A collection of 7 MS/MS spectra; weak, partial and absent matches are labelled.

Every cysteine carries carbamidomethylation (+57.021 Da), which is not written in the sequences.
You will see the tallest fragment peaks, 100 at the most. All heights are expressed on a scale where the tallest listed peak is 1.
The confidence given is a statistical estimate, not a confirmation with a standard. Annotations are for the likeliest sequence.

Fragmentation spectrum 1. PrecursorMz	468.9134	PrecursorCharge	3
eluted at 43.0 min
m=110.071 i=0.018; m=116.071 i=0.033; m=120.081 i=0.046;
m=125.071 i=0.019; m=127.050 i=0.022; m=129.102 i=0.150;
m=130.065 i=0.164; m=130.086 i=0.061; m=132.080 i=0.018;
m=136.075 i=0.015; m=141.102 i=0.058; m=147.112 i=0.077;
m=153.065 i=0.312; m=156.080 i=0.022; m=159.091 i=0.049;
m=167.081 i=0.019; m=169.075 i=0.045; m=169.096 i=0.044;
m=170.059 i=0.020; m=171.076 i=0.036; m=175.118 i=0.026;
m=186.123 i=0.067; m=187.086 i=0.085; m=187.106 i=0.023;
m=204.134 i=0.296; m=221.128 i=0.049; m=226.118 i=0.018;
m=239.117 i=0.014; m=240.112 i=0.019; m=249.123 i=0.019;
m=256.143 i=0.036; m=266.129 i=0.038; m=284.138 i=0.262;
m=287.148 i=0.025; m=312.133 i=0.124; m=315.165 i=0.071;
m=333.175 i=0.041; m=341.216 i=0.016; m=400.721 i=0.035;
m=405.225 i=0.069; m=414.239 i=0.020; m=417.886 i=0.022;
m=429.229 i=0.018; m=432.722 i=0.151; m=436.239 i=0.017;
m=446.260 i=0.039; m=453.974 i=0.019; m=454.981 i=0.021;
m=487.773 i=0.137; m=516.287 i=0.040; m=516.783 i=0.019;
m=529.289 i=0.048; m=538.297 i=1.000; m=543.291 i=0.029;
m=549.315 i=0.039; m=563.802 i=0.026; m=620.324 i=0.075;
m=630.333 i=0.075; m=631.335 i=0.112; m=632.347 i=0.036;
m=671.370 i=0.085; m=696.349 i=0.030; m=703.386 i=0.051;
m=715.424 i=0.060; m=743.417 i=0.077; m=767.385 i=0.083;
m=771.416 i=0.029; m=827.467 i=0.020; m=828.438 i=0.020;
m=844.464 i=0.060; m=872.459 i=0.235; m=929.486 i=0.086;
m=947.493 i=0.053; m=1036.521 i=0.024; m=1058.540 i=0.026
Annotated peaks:
147.112: y1 +K
204.134: y2 +G
333.175: y3 +E
446.260: y4 +L
671.370: y6 +PQ
827.467: y7 +R
414.239: y7++
487.773: y8++ +F
538.297: y9++ +T
631.335: y10++ +W
129.102: y1-H2O
130.086: y1-NH3
186.123: y2-H2O
187.106: y2-NH3
315.165: y3-H2O
429.229: y4-NH3
529.289: y9-H2O++
312.133: b2-H2O
116.071: a1
221.128: TF-CO internal
226.118: PQ internal
249.123: TF internal
405.225: TFR internal
120.081: imm F
159.091: imm W
Sequence: [Acetyl]-TWTFRPQLEGK (99%)
Molecular formula: C65H97N17O18
Mass error: -1.0 ppm
Protein: Nucleoplasmin-2 (NPM2, Q86SE8)
Species: Homo sapiens
Measured neutral mass: 1403.718 Da

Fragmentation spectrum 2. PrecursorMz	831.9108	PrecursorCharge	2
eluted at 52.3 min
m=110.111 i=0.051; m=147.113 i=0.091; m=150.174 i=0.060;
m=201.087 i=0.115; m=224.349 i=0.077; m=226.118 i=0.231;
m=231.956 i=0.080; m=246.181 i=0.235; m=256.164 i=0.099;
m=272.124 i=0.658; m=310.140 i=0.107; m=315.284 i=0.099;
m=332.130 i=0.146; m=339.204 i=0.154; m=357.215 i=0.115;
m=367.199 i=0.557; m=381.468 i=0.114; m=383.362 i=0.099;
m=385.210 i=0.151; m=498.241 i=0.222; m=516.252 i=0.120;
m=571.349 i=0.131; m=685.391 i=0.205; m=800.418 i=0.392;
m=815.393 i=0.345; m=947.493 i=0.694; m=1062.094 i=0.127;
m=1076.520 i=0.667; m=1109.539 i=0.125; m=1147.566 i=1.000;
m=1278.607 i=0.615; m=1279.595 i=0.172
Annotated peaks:
147.113: y1 +K
246.181: y2 +V
571.349: y5 +PN[Deamidated]I
685.391: y6 +N
800.418: y7 +D
947.493: y8 +F
1076.520: y9 +E
1147.566: y10 +A
1278.607: y11 +M
201.087: b2 +EA
272.124: b3 +A
385.210: b4 +L
516.252: b5 +M
367.199: b4-H2O
498.241: b5-H2O
357.215: a4
332.130: MAE internal
Sequence: EAALMAEFDNPN[Deamidated]IVK (90%)
Molecular formula: C73H115N17O25S
Mass error: +6.0 ppm
Protein: Muscle, skeletal receptor tyrosine-protein kinase (MUSK, O15146)
Species: Homo sapiens
Measured neutral mass: 1661.807 Da

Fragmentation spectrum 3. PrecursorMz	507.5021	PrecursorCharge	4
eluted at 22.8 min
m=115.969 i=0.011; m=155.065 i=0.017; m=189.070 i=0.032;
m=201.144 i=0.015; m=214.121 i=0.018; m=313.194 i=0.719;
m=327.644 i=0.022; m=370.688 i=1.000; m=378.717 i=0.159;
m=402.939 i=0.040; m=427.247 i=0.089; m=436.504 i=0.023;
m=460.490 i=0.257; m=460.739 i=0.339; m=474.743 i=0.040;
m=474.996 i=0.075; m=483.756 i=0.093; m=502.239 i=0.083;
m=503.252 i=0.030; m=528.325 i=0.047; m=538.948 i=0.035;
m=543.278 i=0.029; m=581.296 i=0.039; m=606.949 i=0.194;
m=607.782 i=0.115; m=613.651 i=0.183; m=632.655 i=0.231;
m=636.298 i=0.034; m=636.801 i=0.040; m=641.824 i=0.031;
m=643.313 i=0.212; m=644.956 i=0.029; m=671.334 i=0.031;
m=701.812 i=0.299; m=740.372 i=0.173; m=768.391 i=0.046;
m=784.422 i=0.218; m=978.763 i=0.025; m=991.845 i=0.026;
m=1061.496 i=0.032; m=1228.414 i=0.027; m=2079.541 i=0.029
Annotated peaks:
528.325: y4
313.194: y5++ +P
483.756: y8++ +PED
581.296: y16+++
613.651: y17+++ +P
460.490: y17++++
632.655: y18+++ +G
189.070: b2 +MG
1061.496: b11
701.812: b14++ +PED
474.743: y8-H2O++
503.252: prec-NH3++++
460.739: y17++++ isotope
Sequence: MGPGAHRGEPAPEDPPKQR (90%)
Molecular formula: C85H135N29O27S
Mass error: -0.5 ppm
Protein: Tumor necrosis factor alpha-induced protein 3 (TNFAIP3, P21580)
Species: Homo sapiens
Measured neutral mass: 2025.979 Da

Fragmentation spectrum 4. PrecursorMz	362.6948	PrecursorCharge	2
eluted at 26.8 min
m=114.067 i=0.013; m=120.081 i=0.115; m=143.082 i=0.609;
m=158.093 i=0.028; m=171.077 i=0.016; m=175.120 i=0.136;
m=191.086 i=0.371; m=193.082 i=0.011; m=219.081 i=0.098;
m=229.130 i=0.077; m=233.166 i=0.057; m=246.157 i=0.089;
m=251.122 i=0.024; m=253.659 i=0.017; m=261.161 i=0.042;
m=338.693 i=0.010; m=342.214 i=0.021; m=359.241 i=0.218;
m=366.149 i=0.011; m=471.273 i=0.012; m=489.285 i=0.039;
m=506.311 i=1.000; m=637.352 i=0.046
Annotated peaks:
175.120: y1 +R
246.157: y2 +A
359.241: y3 +L
506.311: y4 +F
253.659: y4++
637.352: y5 +M
219.081: b2 +SM
366.149: b3 +F
158.093: y1-NH3
229.130: y2-NH3
342.214: y3-NH3
489.285: y4-NH3
191.086: a2
233.166: FL-CO internal
261.161: FL internal
120.081: imm F
Sequence: SMFLAR (99%)
Molecular formula: C32H53N9O8S
Mass error: +1.7 ppm
Protein: Protein mono-ADP-ribosyltransferase PARP11 (PARP11, Q9NR21)
Species: Homo sapiens
Measured neutral mass: 723.375 Da

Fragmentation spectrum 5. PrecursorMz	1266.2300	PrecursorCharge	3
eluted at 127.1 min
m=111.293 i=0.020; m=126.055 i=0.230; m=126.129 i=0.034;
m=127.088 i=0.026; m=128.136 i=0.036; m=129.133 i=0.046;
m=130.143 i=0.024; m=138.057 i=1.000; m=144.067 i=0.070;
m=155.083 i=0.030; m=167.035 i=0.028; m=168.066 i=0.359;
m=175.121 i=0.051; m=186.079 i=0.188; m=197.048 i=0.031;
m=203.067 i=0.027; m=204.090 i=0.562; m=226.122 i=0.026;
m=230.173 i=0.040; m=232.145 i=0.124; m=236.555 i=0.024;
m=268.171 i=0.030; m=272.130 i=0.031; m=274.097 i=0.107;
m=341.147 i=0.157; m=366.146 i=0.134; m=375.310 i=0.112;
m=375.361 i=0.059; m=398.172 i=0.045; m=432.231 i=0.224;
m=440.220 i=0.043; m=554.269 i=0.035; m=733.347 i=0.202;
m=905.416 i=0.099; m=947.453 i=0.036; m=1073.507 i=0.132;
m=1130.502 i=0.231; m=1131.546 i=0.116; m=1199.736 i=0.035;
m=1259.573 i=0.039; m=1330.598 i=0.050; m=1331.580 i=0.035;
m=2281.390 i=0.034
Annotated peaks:
175.121: y1 +R
232.145: y2 +G
432.231: y4 +AE
733.347: y7 +SVD
905.416: y9 +GD
1073.507: y11 +PA
1130.502: y12 +G
1259.573: y13 +E
1330.598: y14 +A
272.130: b3 +VGD
341.147: b4-H2O
440.220: b5-H2O
Sequence: VGDSVDAEGPAGDSVDAEGPLGDNIQAEGPAGDSVDAEGR picked at isotope +1 (50%)
Measured neutral mass: 3795.668 Da (M+1 peak)

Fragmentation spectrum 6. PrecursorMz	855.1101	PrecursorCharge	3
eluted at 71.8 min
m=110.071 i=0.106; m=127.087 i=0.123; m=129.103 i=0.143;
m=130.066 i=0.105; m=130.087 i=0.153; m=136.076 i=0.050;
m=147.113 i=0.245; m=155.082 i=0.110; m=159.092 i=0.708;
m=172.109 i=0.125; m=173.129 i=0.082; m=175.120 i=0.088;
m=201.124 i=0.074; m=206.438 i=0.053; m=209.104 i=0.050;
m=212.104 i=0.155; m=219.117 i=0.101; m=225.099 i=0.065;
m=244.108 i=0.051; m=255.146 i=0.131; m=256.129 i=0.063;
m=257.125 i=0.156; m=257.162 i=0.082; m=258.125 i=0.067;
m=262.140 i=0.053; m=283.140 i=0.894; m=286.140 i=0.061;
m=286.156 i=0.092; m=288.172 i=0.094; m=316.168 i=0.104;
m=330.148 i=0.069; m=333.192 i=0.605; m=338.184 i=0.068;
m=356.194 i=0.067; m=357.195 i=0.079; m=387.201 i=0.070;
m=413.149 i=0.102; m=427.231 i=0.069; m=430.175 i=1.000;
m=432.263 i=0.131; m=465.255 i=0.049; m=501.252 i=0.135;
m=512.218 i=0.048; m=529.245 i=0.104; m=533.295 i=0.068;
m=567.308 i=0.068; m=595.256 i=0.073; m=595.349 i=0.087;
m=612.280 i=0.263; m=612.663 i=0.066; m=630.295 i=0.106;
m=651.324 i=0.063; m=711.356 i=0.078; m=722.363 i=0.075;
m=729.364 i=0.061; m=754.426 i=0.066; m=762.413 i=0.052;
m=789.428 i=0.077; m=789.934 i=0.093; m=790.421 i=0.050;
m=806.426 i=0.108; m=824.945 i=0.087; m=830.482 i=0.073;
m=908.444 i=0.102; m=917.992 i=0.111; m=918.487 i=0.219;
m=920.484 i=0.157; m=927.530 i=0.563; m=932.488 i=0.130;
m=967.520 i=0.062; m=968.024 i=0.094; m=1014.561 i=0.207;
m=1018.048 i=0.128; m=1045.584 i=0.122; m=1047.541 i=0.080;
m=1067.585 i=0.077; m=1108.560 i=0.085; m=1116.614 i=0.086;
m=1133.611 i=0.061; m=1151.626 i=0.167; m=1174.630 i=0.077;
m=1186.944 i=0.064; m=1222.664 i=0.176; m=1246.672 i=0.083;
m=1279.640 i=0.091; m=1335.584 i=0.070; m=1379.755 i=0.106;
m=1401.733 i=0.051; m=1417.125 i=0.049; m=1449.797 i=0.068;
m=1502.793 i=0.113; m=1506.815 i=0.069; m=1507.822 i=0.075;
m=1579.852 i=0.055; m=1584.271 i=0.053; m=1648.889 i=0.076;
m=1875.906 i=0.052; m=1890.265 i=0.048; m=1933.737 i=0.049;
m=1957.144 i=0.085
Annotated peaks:
147.113: y1 +K
333.192: y2 +W
432.263: y3 +V
830.482: y7
927.530: y8 +P
1014.561: y9 +S
1151.626: y10 +H
1222.664: y11 +A
1449.797: y14 +AGV
1506.815: y15 +G
789.428: y16++ +A
1648.889: y17 +A
824.945: y17++
917.992: y18++ +W
967.520: y19++ +V
1018.048: y20++ +T
1067.585: y21++ +V
430.175: b4
529.245: b5 +V
630.295: b6 +T
729.364: b7 +V
129.103: y1-H2O
130.087: y1-NH3
316.168: y2-NH3
1133.611: y10-H2O
567.308: y10-H2O++
413.149: b4-NH3
512.218: b5-NH3
612.280: b6-H2O
711.356: b7-H2O
501.252: a5
173.129: VT-CO internal
201.124: VT internal
209.104: AH internal
225.099: HS internal
257.125: AGAG internal
258.125: WA internal
286.140: PST internal
286.156: VW internal
357.195: VWA internal
387.201: TVW internal
595.349: PPSTLV internal
110.071: imm H
159.092: imm W
789.934: y16++ isotope
918.487: y18++ isotope
968.024: y19++ isotope
1507.822: y15 isotope
Sequence: [Acetyl]-AGQMVTVWAAGAGVAHSPPSTLVWK (99%)
Molecular formula: C117H179N31O32S
Mass error: +1.2 ppm
Protein: Lamin-B2 (LMNB2, Q03252)
Species: Homo sapiens
Measured neutral mass: 2562.308 Da

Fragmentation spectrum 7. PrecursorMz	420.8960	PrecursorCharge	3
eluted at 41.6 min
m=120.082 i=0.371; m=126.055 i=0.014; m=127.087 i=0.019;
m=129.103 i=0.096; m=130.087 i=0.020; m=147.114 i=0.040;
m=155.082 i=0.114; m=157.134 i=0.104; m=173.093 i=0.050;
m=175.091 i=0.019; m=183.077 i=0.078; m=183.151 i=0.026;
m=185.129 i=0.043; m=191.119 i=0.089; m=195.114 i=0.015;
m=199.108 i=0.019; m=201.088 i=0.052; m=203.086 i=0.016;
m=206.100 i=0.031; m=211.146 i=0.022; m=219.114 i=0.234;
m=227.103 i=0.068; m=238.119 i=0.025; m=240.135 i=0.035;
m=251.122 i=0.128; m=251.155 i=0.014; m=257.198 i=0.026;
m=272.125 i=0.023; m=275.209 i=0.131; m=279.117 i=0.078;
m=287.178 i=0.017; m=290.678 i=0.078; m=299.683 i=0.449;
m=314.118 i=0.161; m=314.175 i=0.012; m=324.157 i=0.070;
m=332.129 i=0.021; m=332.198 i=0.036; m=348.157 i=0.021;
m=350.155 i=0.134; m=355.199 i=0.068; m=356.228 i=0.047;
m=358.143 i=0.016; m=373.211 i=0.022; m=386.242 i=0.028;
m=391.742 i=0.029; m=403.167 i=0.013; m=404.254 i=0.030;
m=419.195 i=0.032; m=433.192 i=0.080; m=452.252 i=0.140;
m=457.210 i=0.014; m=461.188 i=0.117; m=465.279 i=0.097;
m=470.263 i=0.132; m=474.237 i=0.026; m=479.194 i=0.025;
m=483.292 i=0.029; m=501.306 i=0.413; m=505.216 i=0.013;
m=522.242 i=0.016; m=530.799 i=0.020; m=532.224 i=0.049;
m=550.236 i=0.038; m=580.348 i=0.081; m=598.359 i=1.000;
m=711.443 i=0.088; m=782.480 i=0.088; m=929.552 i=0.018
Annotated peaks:
147.114: y1 +K
275.209: y2 +K
404.254: y3 +E
501.306: y4 +P
251.155: y4++
598.359: y5 +P
299.683: y5++
711.443: y6 +L
356.228: y6++
782.480: y7 +A
391.742: y7++
929.552: y8 +F
465.279: y8++
530.799: y9++ +M
201.088: b2 +EA
332.129: b3 +M
479.194: b4 +F
550.236: b5 +A
129.103: y1-H2O
130.087: y1-NH3
257.198: y2-H2O
386.242: y3-H2O
483.292: y4-H2O
580.348: y5-H2O
290.678: y5-H2O++
183.077: b2-H2O
314.118: b3-H2O
461.188: b4-H2O
532.224: b5-H2O
173.093: a2
522.242: a5
157.134: AL-CO internal
175.091: AM-CO internal
183.151: LP-CO internal
185.129: AL internal
191.119: FA-CO internal
195.114: PP internal
199.108: PE-CO internal
203.086: AM internal
211.146: LP internal
219.114: FA internal
227.103: PE internal
251.122: MF-CO internal
279.117: MF internal
324.157: PPE internal
332.198: FAL internal
350.155: AMF internal
355.199: PEK internal
452.252: PPEK internal
120.082: imm F
Sequence: EAMFALPPEKK (99%)
Molecular formula: C58H93N13O16S
Mass error: +6.2 ppm
Protein: Disheveled-associated activator of morphogenesis 2 (DAAM2, Q86T65)
Species: Homo sapiens
Measured neutral mass: 1259.666 Da

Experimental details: Material from Homo sapiens was analysed. Protein digestion was performed with trypsin. Fragmentation was carried out by HCD.